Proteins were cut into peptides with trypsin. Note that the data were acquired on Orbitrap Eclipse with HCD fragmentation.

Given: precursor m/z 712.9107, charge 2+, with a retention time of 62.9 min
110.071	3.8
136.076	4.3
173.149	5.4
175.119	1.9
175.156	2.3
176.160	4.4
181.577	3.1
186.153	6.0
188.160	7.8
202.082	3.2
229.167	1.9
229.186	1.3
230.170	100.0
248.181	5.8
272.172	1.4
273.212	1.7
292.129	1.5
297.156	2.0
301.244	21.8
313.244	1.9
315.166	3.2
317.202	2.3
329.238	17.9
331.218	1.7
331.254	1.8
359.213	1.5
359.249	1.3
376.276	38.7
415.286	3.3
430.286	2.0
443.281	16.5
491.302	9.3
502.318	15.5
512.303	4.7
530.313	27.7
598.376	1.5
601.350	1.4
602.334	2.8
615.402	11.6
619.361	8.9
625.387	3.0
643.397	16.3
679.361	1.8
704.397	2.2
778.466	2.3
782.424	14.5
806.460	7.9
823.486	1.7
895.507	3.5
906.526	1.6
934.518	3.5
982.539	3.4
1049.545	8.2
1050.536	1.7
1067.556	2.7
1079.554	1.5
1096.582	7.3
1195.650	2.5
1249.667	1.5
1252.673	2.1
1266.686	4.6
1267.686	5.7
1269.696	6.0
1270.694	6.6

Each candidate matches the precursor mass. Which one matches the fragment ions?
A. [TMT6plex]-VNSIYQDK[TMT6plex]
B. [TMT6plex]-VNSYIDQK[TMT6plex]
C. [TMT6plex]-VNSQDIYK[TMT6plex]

Result: A, [TMT6plex]-VNSIYQDK[TMT6plex].

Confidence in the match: 99%
Peak annotations: Y immonium 136.076; internal-NS 202.082; intact tag 230.170; internal-YQ 292.129; internal-NSI-H2O 297.156; a(1) 301.244; internal-NSI 315.166; b(1) 329.238; y(1)-NH3 359.249; y(1) 376.276; a(2) 415.286; b(2) 443.281; y(2) 491.302; a(3) 502.318; b(3)-H2O 512.303; b(3) 530.313; y(3)-H2O 601.350; y(3)-NH3 602.334; a(4) 615.402; y(3) 619.361; b(4)-H2O 625.387; b(4) 643.397; p-NH3++ 704.397; a(5) 778.466; y(4) 782.424; b(5) 806.460; y(5) 895.507; a(6) 906.526; b(6) 934.518; y(6) 982.539; b(7) 1049.545; y(7)-NH3 1079.554; y(7) 1096.582